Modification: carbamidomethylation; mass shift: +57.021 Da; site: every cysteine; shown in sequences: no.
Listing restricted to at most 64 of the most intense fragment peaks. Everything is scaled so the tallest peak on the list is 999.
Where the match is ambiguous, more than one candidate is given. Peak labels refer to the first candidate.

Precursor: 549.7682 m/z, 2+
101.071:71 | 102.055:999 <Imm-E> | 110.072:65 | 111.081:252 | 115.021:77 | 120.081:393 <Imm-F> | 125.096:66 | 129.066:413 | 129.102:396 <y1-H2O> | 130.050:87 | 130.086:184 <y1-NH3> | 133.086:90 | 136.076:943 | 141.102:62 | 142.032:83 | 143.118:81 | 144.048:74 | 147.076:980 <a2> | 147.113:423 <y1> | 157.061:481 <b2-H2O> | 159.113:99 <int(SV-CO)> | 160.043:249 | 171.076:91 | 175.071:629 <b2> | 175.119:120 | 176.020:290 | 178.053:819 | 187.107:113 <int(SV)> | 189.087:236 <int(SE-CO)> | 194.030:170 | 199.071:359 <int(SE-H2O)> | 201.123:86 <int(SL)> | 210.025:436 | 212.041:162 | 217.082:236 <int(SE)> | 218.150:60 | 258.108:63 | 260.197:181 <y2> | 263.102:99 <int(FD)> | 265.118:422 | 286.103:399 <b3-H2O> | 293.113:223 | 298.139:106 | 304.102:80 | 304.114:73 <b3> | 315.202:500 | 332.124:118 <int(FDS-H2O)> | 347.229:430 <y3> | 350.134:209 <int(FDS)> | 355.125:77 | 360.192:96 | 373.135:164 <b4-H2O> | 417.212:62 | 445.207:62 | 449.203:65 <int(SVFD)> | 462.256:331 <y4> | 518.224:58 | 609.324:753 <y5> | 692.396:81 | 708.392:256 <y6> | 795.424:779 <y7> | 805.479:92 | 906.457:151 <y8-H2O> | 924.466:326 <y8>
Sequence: SSESVFDSLK, confident, 99%
Elemental formula: C47H75N11O19; Precursor mass error: -2.0 ppm; Explained intensity: 60%; Observed mass: 1097.522 Da; Order taken from the database: none

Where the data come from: The sample was prepared from Macrostomum lignano. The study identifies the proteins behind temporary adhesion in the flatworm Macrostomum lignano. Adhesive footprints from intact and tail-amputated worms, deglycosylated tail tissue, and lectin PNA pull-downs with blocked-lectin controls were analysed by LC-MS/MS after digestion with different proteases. Conditions of this sample: strain: DV1; material: adhesive footprints. Proteolytic enzyme: trypsin. MS2 spectra: HCD, acquired on Q Exactive.